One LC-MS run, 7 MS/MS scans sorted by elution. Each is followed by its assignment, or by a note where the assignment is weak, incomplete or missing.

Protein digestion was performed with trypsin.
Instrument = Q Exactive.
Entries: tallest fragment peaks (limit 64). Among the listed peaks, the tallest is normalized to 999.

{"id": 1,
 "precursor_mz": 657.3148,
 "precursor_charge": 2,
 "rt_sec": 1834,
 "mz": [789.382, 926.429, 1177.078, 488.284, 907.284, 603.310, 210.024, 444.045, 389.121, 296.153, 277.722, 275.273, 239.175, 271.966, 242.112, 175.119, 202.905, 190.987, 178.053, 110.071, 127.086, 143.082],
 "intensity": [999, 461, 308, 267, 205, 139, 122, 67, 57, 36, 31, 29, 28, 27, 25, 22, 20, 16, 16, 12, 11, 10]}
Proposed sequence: GTTQHWDELAR
Confidence: fairly confident, 90%
Other possibilities: none in contention
Peak labels: 110.071 is H immonium, 175.119 is y1, 242.112 is b3-18, 488.284 is y4, 603.310 is y5, 789.382 is y6

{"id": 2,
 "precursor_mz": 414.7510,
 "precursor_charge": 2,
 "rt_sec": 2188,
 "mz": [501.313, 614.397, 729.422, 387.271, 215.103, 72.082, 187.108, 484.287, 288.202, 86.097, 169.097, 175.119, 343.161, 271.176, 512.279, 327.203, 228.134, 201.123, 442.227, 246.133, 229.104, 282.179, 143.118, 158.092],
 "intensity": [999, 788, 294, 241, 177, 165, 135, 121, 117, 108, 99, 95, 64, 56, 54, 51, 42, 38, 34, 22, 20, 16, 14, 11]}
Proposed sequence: VDINVLR
Confidence: confident, 99%
Other possibilities: none in contention
Peak labels: 72.082 is V immonium, 86.097 is L/I immonium, 158.092 is y1-17, 175.119 is y1, 187.108 is a2, 215.103 is b2, 228.134 is int(IN), 271.176 is y2-17, 288.202 is y2, 327.203 is int(INV), 343.161 is int(DIN), 387.271 is y3, 442.227 is b4, 484.287 is y4-17, 501.313 is y4, 614.397 is y5, 729.422 is y6

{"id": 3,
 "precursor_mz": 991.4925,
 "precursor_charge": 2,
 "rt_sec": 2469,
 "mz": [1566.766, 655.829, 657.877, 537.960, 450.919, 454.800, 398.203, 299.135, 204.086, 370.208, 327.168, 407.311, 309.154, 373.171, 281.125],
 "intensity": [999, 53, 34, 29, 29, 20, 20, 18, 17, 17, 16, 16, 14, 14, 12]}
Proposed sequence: GLGMGSLGYKAQTDSMPLR
Confidence: tentative, 55%
Other possibilities: none in contention
Peak labels: 1566.766 is y14

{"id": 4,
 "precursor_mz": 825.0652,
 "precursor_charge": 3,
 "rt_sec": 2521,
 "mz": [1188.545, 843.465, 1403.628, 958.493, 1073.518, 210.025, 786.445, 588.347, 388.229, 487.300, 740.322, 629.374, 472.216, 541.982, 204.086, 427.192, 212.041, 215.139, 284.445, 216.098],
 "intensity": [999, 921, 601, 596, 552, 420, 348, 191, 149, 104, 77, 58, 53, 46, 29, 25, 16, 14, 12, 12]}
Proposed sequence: GNSNVEGVVTLSQDDDGPTTVNVR
Confidence: fairly confident, 90%
Other possibilities: none in contention
Peak labels: 215.139 is int(TL), 216.098 is int(SQ), 388.229 is y3, 472.216 is b5, 487.300 is y4, 588.347 is y5, 740.322 is b8-17, 786.445 is y7, 843.465 is y8, 958.493 is y9, 1073.518 is y10, 1188.545 is y11, 1403.628 is y13

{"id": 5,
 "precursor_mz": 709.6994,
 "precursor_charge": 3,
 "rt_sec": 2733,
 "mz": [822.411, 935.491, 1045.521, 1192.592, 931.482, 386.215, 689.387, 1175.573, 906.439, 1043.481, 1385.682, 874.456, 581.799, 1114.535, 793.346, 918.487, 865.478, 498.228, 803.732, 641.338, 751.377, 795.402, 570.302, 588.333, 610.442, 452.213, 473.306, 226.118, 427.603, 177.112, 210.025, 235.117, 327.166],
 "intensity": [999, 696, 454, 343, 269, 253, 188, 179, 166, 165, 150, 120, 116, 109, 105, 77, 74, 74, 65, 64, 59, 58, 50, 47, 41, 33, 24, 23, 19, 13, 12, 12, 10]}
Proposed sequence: GLLHSDQALFNGGQTDNLVK
Confidence: fairly confident, 90%
Other possibilities: none in contention
Peak labels: 473.306 is y4, 588.333 is y5, 689.387 is y6, 751.377 is b7, 822.411 is b8, 874.456 is y8, 931.482 is y9, 935.491 is b9, 1045.521 is y10, 1175.573 is y11-17, 1192.592 is y11

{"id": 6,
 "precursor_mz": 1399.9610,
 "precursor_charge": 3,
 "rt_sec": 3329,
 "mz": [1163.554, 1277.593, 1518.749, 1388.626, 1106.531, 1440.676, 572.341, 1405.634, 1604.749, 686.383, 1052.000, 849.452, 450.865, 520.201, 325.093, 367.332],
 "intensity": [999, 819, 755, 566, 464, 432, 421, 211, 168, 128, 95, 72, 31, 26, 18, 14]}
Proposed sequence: DGFADTLLQHNIDYAC[Carbamidomethyl]GNGADC[Carbamidomethyl]TGILQNGPC[Carbamidomethyl]YNPNTIK
Confidence: tentative, 60%
Other possibilities: none in contention
Peak labels: 572.341 is y5, 686.383 is y6, 849.452 is y7, 1106.531 is y9, 1163.554 is y10, 1277.593 is y11, 1388.626 is y12-17, 1440.676 is b13, 1518.749 is y13

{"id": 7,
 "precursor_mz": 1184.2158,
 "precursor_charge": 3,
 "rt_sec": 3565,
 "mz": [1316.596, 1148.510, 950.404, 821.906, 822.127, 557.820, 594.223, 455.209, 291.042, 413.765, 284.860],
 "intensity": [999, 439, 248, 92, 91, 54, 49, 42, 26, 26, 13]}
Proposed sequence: EEC[Carbamidomethyl]TQSLIGLATC[Carbamidomethyl]LPYVGGNAPAPTPDC[Carbamidomethyl]C[Carbamidomethyl]TGLK
Confidence: tentative, 60%
Other possibilities: none in contention
Peak labels: 950.404 is y8, 1148.510 is y10, 1316.596 is y12